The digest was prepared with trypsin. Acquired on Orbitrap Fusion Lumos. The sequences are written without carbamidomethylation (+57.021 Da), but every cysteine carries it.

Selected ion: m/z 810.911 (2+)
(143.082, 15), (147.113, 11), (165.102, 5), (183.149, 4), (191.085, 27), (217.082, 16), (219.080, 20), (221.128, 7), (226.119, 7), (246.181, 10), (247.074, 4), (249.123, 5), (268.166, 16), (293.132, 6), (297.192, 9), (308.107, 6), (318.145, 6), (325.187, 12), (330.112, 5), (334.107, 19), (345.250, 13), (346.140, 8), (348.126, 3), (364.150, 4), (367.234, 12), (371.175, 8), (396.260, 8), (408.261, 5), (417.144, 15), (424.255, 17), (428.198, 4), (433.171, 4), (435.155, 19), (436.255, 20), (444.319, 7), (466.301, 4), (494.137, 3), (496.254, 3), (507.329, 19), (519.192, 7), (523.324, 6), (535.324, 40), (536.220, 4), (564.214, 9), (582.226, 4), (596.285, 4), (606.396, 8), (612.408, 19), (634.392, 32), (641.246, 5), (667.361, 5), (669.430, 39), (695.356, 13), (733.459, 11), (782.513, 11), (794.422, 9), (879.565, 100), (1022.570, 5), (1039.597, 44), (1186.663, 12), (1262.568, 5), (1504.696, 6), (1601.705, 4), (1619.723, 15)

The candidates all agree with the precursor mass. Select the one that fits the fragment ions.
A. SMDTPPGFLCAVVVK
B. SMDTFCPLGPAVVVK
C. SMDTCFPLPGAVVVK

B, sequence SMDTFCPLGPAVVVK. The number of matched b and y ions is 8 for A, 14 for B and 11 for C.

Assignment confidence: 99%
What each peak is: y1 +K (147.113); y2 +V (246.181); y3 +V (345.250); y4 +V (444.319); y6 +PA (612.408); y7 +G (669.430); y8 +L (782.513); y9 +P (879.565); y10 +C (1039.597); y11 +F (1186.663); b2 +SM (219.080); b3 +D (334.107); b4 +T (435.155); b5 +F (582.226); y10-NH3 (1022.570); b4-H2O (417.144); b5-H2O (564.214); a2 (191.085); int(DT) (217.082); int(TF-CO) (221.128); int(GPA) (226.119); int(MD) (247.074); int(TF) (249.123); int(PLG) (268.166); int(FC) (308.107); int(GPAV) (325.187); int(DTF-H2O) (346.140); int(DTF) (364.150); int(PAVV) (367.234); int(CPL) (371.175); int(CPLG) (428.198); int(PLGPA) (436.255); int(PAVVV) (466.301); int(PLGPAV) (535.324)